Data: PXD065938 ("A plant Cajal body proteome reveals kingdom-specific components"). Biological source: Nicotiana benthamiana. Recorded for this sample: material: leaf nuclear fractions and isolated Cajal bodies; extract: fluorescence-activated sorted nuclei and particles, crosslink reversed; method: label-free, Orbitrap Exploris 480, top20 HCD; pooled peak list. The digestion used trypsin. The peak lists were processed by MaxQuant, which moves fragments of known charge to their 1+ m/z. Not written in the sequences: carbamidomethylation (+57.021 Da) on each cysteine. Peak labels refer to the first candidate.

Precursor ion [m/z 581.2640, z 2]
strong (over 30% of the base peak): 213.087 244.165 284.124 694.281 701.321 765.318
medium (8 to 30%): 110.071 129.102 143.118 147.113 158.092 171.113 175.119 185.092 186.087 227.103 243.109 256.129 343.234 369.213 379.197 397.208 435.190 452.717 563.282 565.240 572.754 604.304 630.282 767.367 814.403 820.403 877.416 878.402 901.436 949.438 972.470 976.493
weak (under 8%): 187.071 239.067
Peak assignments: 175.119 = y1; 565.240 = y4; 694.281 = y5; 765.318 = y6; 878.402 = y7; 949.438 = y8; 213.087 = b2; 284.124 = b3; 397.208 = b4; 158.092 = y1-NH3; 630.282 = y5-CH4SO; 701.321 = y6-CH4SO; 814.403 = y7-CH4SO; 379.197 = b4-H2O; 185.092 = a2; 256.129 = a3; 369.213 = a4; 572.754 = p-NH3++
Leading candidate: (+26)-EGALAEENM(ox)R
Confidence: good, 90%
Monoisotopic mass: 1160.5132 Da
Precursor mass error: +0.2 ppm
Intensity explained: 61%
Bonds covered: 6 of 9
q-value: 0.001
Residues the ladder does not order: E1-G2, E7-M9